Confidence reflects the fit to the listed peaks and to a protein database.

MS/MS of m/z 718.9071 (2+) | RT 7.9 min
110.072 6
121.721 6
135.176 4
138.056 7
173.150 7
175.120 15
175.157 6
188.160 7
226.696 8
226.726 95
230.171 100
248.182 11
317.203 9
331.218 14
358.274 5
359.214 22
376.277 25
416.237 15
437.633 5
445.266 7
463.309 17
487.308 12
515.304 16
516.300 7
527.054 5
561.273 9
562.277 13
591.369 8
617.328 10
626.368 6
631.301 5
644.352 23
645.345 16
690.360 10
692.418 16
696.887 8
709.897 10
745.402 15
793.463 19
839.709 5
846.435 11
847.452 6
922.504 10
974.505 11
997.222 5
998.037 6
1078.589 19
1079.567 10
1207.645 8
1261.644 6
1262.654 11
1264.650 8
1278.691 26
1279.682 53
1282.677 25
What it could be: {"(+229.16)-EGVETTQSK(+229.16)": 0.99}
Molecular formula: C55[13C]8H107N13[15N]2O22; Theoretical neutral mass: 1435.7924 Da; Bonds covered: 8 of 8; Source protein: UDP-rhamnose/UDP-galactose transporter 3 (URGT3, Q9FIH5); Location: 333-341; Neutral mass: 1435.800 Da
Interpreted peaks:
110.072 6 ?
121.721 6 ?
135.176 4 ?
138.056 7 ?
173.150 7 ?
175.120 15 ?
175.157 6 ?
188.160 7 ?
226.696 8 ?
226.726 95 ?
230.171 100 tag ion
248.182 11 ?
317.203 9 ?
331.218 14 a(1)+
358.274 5 ?
359.214 22 b(1)+
376.277 25 y(1)+
416.237 15 b(2)+
437.633 5 ?
445.266 7 ?
463.309 17 y(2)+
487.308 12 a(3)+
515.304 16 b(3)+
516.300 7 b(3)+ 13C
527.054 5 ?
561.273 9 ?
562.277 13 ?
591.369 8 y(3)+
617.328 10 ?
626.368 6 ?
631.301 5 ?
644.352 23 b(4)+
645.345 16 b(4)+ 13C
690.360 10 ?
692.418 16 y(4)+
696.887 8 ?
709.897 10 prec-H2O++
745.402 15 b(5)+
793.463 19 y(5)+
839.709 5 ?
846.435 11 b(6)+
847.452 6 b(6)+ 13C
922.504 10 y(6)+
974.505 11 b(7)+
997.222 5 ?
998.037 6 ?
1078.589 19 y(8)+
1079.567 10 ?
1207.645 8 ?
1261.644 6 ?
1262.654 11 ?
1264.650 8 ?
1278.691 26 ?
1279.682 53 ?
1282.677 25 ?

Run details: Source species: Arabidopsis thaliana. Conditions of this sample: material: whole seedlings. Digestion was done with trypsin. Mass spectrometer Q Exactive, fragmentation HCD.